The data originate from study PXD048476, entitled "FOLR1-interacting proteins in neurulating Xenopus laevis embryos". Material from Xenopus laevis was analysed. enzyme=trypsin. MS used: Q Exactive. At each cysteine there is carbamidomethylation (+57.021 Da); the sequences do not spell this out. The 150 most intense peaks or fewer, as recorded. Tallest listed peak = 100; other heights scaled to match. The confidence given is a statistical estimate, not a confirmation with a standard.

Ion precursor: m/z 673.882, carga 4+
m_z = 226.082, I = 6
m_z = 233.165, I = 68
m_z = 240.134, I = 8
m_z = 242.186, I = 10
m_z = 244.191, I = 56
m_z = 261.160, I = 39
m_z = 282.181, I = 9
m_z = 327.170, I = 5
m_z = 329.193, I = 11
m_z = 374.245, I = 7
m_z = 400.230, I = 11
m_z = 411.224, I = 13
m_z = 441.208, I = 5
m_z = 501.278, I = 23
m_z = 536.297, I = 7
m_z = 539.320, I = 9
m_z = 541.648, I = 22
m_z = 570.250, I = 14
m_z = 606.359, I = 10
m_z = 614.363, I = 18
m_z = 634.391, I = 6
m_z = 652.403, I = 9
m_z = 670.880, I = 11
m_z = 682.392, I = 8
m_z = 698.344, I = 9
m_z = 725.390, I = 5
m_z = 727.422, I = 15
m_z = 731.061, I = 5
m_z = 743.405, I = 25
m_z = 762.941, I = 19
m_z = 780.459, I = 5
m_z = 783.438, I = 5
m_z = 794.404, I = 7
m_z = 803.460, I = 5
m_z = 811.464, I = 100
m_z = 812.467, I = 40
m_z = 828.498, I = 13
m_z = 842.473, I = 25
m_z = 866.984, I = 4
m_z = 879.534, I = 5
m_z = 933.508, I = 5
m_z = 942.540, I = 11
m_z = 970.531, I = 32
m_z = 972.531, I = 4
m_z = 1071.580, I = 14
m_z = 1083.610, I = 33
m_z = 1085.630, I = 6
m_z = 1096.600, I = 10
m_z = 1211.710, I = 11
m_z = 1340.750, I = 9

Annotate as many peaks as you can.
329.193 -> y3; 400.230 -> y4; 501.278 -> y5; 614.363 -> y6; 743.405 -> y7; 842.473 -> y8; 970.531 -> y9; 1083.610 -> y10; 1211.710 -> y11; 606.359 -> y11^2; 1340.750 -> y12; 670.880 -> y12^2; 727.422 -> y13^2; 762.941 -> y14^2; 811.464 -> y15^2; 731.061 -> y20^3; 261.160 -> b2; 374.245 -> b3; 828.498 -> b7; 942.540 -> b8; 1071.580 -> b9; 536.297 -> b9^2; 725.390 -> y7-H2O; 866.984 -> y16-H2O^2; 233.165 -> a2; 242.186 -> int. LK; 282.181 -> int. PAI; 411.224 -> int. EPAI; 441.208 -> int. PTQN; 539.320 -> int. PAIEK; 570.250 -> int. PTQNE; 652.403 -> int. PAIEKL

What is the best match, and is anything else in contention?
1. FLLKPTQNEPAIEKLQVEITAGPR (confidence 99%)

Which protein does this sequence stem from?
Vitellogenin B1 (vtg b1, Q7SZF6), residues 1027 to 1050; number of other genes with the same peptide: 1.